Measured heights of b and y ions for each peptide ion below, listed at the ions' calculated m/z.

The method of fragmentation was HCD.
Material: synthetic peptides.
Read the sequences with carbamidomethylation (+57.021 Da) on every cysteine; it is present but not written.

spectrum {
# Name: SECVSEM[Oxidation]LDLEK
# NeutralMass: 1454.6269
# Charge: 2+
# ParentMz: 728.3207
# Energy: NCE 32
m/z|Abundance %|annotation
147.113|14|y1
217.082|42|b2
276.155|13|y2
377.113|63|b3
389.239|21|y3
476.181|5|b4
504.266|21|y4
563.213|1|b5
617.350|14|y5
620.283|6|y10^2
764.386|15|y6
893.428|15|y7
980.461|100|y8
1079.529|27|y9
1239.560|16|y10
}

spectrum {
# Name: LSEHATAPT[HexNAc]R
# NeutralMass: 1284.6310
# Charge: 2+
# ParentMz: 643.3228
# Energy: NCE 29
m/z|Abundance %|annotation
175.119|10|y1
201.123|4|b2
467.225|36|b4
478.743|67|y7^2
479.246|18|y2
538.262|53|b5
543.265|16|y8^2
576.299|56|y3
586.781|13|y9^2
639.310|20|b6
647.336|40|y4
710.347|29|b7
748.384|100|y5
819.421|94|y6
956.480|21|y7
1085.522|4|y8
}

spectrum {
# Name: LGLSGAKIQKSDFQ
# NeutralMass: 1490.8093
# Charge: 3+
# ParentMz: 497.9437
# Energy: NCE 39
m/z|Abundance %|annotation
147.076|100|y1
171.113|76|b2
284.197|4|b3
294.145|43|y2
409.172|1|y3
496.204|2|y4
497.272|5|y8^2
532.790|3|y9^2
604.817|11|y11^2
624.299|21|y5
627.382|10|b7
689.870|4|y13^2
752.357|10|y6
865.441|11|y7
993.536|6|y8
1064.573|2|y9
1121.595|2|y10
1208.627|3|y11
}

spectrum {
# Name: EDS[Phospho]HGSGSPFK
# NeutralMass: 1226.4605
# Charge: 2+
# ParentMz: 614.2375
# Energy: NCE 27
m/z|Abundance %|annotation
147.113|95|y1
294.181|24|y2
391.234|91|y3
408.704|36|y8^2
478.266|20|y4
492.203|57|y9^2
535.287|23|y5
549.716|9|y10^2
622.320|41|y6
679.341|100|y7
750.209|8|b7
816.400|14|y8
837.241|16|b8
983.398|27|y9
1081.362|13|b10
}

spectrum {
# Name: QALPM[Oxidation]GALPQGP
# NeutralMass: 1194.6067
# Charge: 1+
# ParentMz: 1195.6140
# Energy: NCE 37
m/z|Abundance %|annotation
116.071|10|y1
173.092|8|y2
200.103|19|b2
301.151|19|y3
313.187|33|b3
398.203|100|y4
511.287|13|y5
557.275|5|b5
614.297|8|b6
685.334|11|b7
}

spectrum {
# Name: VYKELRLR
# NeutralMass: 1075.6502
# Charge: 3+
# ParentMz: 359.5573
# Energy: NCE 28
m/z|Abundance %|annotation
175.119|17|y1
222.656|2|y3^2
263.139|1|b2
279.198|13|y4^2
288.203|2|y2
343.719|6|y5^2
407.767|57|y6^2
489.298|100|y7^2
557.388|2|y4
686.431|3|y5
}

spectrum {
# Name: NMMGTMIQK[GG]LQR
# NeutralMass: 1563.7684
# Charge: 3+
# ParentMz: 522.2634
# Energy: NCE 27
m/z|Abundance %|annotation
175.119|24|y1
246.091|35|b2
303.178|31|y2
329.703|6|y4^2
377.131|9|b3
393.733|6|y5^2
416.262|38|y3
450.275|17|y6^2
515.795|23|y7^2
566.319|13|y8^2
594.830|63|y9^2
658.399|52|y4
660.350|100|y10^2
725.870|13|y11^2
786.458|76|y5
899.542|27|y6
1030.583|9|y7
}

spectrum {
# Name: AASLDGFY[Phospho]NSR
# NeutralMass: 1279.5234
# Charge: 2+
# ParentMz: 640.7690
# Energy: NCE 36
m/z|Abundance %|annotation
143.081|28|b2
175.119|21|y1
230.114|30|b3
262.151|12|y2
376.194|8|y3
383.650|4|y5^2
412.160|6|y6^2
469.674|2|y7^2
619.224|28|y4
766.292|14|y5
823.313|100|y6
938.340|80|y7
1051.424|11|y8
1138.456|12|y9
}

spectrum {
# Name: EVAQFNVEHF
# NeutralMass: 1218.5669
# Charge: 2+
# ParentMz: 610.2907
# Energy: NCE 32
m/z|Abundance %|annotation
166.086|4|y1
229.118|46|b2
300.155|5|b3
303.145|92|y2
396.687|2|y6^2
428.214|4|b4
432.188|41|y3
460.717|4|y7^2
496.235|3|y8^2
531.256|24|y4
575.282|1|b5
645.299|52|y5
689.325|5|b6
792.367|100|y6
920.426|18|y7
991.463|66|y8
1090.532|1|y9
}

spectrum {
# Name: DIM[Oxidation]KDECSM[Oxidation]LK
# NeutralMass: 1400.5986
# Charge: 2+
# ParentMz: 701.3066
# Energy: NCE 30
m/z|Abundance %|annotation
147.113|33|y1
229.118|67|b2
260.197|25|y2
376.154|33|b3
407.232|8|y3
494.264|8|y4
513.733|12|y8^2
587.251|100|y9^2
619.276|8|b5
643.793|33|y10^2
654.295|21|y5
748.318|8|b6
783.338|29|y6
898.365|83|y7
1026.459|54|y8
1173.495|8|y9
}

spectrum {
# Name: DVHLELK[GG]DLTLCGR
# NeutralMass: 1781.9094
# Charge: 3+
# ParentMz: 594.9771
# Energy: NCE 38
m/z|Abundance %|annotation
175.119|10|y1
232.140|13|y2
352.162|57|b3
360.197|4|y6^2
392.171|36|y3
465.246|22|b4
505.255|63|y4
594.288|50|b5
606.303|100|y5
707.372|28|b6
719.387|46|y6
834.414|52|y7
949.510|4|b7
1064.537|3|b8
1076.552|3|y8
}

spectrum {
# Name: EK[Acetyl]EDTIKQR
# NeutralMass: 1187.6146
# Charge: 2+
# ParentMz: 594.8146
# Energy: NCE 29
m/z|Abundance %|annotation
175.119|21|y1
300.155|33|b2
303.178|31|y2
323.206|3|y5^2
380.719|9|y6^2
429.198|6|b3
431.272|48|y3
445.241|12|y7^2
530.293|43|y8^2
544.225|3|b4
544.357|20|y4
645.273|4|b5
645.404|36|y5
760.431|50|y6
889.474|100|y7
1014.510|3|b8
}

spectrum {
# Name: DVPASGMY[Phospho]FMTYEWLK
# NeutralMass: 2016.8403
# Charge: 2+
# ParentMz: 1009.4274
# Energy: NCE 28
m/z|Abundance %|annotation
147.113|7|y1
215.103|5|b2
260.197|9|y2
312.155|8|b3
383.193|2|b4
446.276|16|y3
470.225|1|b5
575.319|11|y4
738.382|11|y5
746.308|4|y10^2
774.819|1|y11^2
818.335|8|y12^2
839.430|15|y6
853.853|2|y13^2
902.380|100|y14^2
970.470|9|y7
1048.385|5|b9
1117.539|16|y8
1360.568|19|y9
1491.609|6|y10
1548.630|17|y11
1635.662|17|y12
1706.699|6|y13
}

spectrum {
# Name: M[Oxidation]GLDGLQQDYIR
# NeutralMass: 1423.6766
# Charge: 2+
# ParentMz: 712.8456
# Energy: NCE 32
m/z|Abundance %|annotation
175.119|31|y1
205.064|60|b2
288.203|12|y2
318.148|62|b3
411.709|2|y6^2
433.175|20|b4
451.266|38|y3
490.197|8|b5
566.293|24|y4
603.281|4|b6
610.817|2|y10^2
694.352|47|y5
731.339|2|b7
822.410|73|y6
935.495|20|y7
992.516|80|y8
1107.543|100|y9
1220.627|12|y10
1277.648|13|y11
}